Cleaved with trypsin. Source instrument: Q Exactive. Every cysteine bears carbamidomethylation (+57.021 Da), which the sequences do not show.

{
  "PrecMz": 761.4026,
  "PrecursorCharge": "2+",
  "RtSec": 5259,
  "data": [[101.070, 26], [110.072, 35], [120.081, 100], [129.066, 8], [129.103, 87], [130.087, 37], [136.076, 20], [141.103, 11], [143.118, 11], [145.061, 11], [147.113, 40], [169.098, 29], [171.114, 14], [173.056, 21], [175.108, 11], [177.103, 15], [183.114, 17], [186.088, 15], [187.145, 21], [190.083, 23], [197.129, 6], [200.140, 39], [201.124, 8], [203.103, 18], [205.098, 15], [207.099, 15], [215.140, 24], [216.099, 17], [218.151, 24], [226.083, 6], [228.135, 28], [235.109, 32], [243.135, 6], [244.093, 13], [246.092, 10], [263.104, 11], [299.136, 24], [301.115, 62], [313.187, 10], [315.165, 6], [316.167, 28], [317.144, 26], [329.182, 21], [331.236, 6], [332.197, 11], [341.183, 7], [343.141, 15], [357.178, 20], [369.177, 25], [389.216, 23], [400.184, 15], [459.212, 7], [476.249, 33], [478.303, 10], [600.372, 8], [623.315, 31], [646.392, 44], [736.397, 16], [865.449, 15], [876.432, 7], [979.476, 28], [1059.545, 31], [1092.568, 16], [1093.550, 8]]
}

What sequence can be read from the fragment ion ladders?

Neutral precursor mass: 1520.791 Da, from m/z 761.4026 at charge 2+.

The y series is read from the C-terminus and starts from water plus a proton (19.018):
y1 147.113: +128.095 = K
y2 218.151: +71.038 = A
y3 332.197: +114.046 = N
y4 389.216: +57.019 = G
y5 476.249: +87.033 = S
y6 623.315: +147.066 = F
y7 736.397: +113.082 = L/I
y8 865.449: +129.052 = E
y9 979.476: +114.027 = N
y10 1092.568: +113.092 = L/I
Remaining mass between the last y ion and MH+: 429.23 = a gap, left open

b ions in order from the N-terminus, measured from a proton (1.007):
b2 203.103: +202.096 = a gap, perhaps A + M, or T + T
b3 317.144: +114.041 = N

From b 317.144, y 1092.568 and the neutral mass: 113.09 = L/I

These singly charged ions give only part of the sequence: (202.096 Da)NLLNELFSGNAK. L is written for L/I.

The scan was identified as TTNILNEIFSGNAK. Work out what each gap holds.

202.096 Da is TT, whose residues add up to 202.095.
The whole peptide comes to 1520.783 Da, against 1520.791 measured.

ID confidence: 99%
What each peak is:
mz,ion
120.081,imm F
129.103,y1-H2O
130.087,y1-NH3
147.113,y1
175.108,a2
200.140,y2-H2O
201.124,y2-NH3
203.103,b2
218.151,y2
299.136,b3-H2O
315.165,y3-NH3
317.144,b3
329.182,internal TNI
332.197,y3
357.178,internal LNE
389.216,y4
459.212,y5-NH3
476.249,y5
623.315,y6
736.397,y7
865.449,y8
979.476,y9
1092.568,y10